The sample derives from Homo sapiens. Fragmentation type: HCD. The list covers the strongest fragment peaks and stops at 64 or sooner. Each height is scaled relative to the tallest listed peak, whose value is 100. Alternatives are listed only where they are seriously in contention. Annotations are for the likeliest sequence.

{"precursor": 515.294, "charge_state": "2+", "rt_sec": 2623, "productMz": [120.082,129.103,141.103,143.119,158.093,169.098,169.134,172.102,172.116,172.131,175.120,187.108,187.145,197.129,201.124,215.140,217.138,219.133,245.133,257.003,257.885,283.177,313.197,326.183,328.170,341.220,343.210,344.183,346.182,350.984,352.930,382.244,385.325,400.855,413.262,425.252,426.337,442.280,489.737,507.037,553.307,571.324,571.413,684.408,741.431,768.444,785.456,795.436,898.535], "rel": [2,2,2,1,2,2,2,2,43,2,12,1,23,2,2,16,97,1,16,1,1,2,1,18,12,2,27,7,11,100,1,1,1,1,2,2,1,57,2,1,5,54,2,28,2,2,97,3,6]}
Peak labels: 175.120 is y1, 343.210 is y3, 442.280 is y4, 571.324 is y5, 684.408 is y6, 785.456 is y7, 898.535 is y8, 245.133 is b2, 346.182 is b3, 158.093 is y1-NH3, 326.183 is y3-NH3, 425.252 is y4-NH3, 553.307 is y5-H2O, 328.170 is b3-H2O, 217.138 is a2, 141.103 is int. PA-CO, 169.098 is int. PA, 169.134 is int. VP-CO, 187.145 is int. IT-CO, 197.129 is int. VP, 215.140 is int. IT, 344.183 is int. TLE
Rank 1: MITLEVPAR (confidence 0.99)
Molecular formula: C45H80N12O13S
Explained intensity: 73%
Protein's organism: Homo sapiens